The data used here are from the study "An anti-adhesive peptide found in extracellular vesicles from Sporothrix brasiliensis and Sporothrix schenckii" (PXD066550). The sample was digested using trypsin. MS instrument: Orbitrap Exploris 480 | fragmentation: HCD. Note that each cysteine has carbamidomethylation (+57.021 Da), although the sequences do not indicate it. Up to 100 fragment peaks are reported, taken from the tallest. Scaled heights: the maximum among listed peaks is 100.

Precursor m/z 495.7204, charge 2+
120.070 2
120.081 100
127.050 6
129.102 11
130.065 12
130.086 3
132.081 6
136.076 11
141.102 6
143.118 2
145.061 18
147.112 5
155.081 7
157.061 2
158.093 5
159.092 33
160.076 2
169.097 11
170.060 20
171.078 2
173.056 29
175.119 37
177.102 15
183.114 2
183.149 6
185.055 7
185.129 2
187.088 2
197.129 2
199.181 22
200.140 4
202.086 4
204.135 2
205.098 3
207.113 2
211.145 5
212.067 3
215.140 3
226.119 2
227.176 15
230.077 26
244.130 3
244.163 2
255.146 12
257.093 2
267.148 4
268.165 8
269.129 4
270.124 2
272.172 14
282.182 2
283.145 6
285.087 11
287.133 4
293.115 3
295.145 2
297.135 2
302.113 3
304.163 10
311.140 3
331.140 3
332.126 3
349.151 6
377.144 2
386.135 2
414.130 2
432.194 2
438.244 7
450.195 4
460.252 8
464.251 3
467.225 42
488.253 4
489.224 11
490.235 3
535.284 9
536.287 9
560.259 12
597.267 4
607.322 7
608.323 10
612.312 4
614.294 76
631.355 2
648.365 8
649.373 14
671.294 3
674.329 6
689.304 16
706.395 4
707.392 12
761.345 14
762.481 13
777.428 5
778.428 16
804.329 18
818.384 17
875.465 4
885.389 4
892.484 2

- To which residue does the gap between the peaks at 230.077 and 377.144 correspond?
  With a residue mass of 147.068, phenylalanine (F) matches the gap of 147.067.

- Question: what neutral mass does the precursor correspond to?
  Multiplying (m/z − 1.00728) by 2 gives a neutral mass of 989.426 Da.

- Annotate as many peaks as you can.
  - imm F, 120.08
- y4, 614.29
- y3, 467.23
- y1, 175.12
- b2, 173.06
- b3, 230.08
- a2, 145.06
- y6, 818.38
- internal GF-CO, 177.10
- imm Y, 136.08
- y2, 304.16
- internal FY-CO, 283.15
- a4, 349.15
- y1-NH3, 158.09
- y2-NH3, 287.13
- internal FF-CO, 267.15
- y3-NH3, 450.20
- y4-NH3, 597.27
- b3-H2O, 212.07
- internal FY, 311.14
- internal GF, 205.10
- internal YE, 293.12
- internal FF, 295.15
- b4, 377.14

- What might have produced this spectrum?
  DGGFFYER (99%)
Looks chimeric with: LPAVFPTSR (2+), giving b2 211.15, b3 282.18, y4 460.25, y5 607.32, y7 777.43